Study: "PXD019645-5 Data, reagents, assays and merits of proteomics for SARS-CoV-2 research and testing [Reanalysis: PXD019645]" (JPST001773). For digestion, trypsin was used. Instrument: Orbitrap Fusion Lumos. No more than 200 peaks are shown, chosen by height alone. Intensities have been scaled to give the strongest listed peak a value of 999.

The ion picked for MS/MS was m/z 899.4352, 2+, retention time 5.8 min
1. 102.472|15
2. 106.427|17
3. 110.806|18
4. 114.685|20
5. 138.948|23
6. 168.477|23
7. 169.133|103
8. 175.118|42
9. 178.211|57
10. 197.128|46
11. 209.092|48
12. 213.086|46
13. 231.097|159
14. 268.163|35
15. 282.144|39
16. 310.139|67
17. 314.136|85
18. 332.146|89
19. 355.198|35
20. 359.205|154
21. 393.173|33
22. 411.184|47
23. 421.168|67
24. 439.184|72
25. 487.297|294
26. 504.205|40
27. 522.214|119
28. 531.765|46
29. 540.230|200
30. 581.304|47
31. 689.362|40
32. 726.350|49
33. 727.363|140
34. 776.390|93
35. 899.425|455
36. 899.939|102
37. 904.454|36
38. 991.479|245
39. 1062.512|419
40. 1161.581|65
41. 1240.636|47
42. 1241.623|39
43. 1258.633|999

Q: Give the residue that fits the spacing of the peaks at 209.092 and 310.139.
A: Measured gap 101.047 versus residue mass 101.048: a match to threonine (T).

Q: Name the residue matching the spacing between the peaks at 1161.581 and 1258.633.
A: Difference 97.052, in line with proline (P) (residue mass 97.053).

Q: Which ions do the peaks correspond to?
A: 1258.633 y12, 1062.512 y10, 487.297 y4, 991.479 y9, 540.230 b5, 231.097 TE internal, 359.205 y3, 522.214 b5-H2O, 169.133 PV-CO internal, 776.390 y7, 332.146 TET internal, 314.136 TET-H2O internal, 439.184 b4, 310.139 b3, 421.168 b4-H2O, 1161.581 y11, 209.092 b2, 581.304 y11++, 1240.636 y12-H2O, 531.765 y10++, 197.128 PV internal, 213.086 TE-H2O internal, 175.118 y1, 689.362 y6, 282.144 a3, 1241.623 y12-NH3, 904.454 y8, 355.198 PVAS internal, 268.163 PVA internal

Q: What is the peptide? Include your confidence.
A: (pyro)-QPTETPVASQSSDKPSR (high)

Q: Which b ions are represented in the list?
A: b2, b3, b4 and b5.

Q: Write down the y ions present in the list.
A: y1, y3, y4, y6, y7, y8, y9, y10, y11 and y12.

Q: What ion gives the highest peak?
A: m/z 1258.633 is assigned as y12, that is, the last 12 residues (PVASQSSDKPSR), charge 1+.

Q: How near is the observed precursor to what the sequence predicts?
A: From the calculated m/z, 899.4343, an error of +1.0 ppm follows.